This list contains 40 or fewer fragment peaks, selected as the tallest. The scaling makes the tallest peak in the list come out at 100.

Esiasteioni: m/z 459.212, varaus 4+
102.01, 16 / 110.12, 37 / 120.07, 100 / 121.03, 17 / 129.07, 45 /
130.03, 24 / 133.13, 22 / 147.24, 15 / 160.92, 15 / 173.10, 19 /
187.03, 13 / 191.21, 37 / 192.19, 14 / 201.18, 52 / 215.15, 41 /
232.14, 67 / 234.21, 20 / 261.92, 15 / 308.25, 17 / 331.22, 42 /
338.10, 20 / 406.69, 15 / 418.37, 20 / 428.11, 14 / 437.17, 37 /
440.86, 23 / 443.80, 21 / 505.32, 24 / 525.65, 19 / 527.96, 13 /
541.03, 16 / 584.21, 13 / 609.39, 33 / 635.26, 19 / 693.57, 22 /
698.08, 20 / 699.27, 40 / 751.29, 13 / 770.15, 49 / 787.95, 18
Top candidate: C(+57.02)VDLEHSDKGSTSSPSK 0.99
Mods: carbamidomethylation on C1
Monoisotopic mass: 1832.8211 Da
Bond coverage: 8 of 16
Annotated peaks:
  147.24 y1
  234.21 y2
  331.22 y3
  418.37 y4
  505.32 y5
  541.03 y11 2+
  609.39 y12 2+
  406.69 y12 3+
  787.95 y15 2+
  525.65 y15 3+
  129.07 y1-H2O
  133.13 a1
  232.14 a2
  110.12 immonium H

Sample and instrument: The protein sample was treated with trypsin for digestion. The mass spectrometer was Orbitrap Fusion Lumos. Low-resolution MS/MS; allow 0.5 m/z on fragment masses.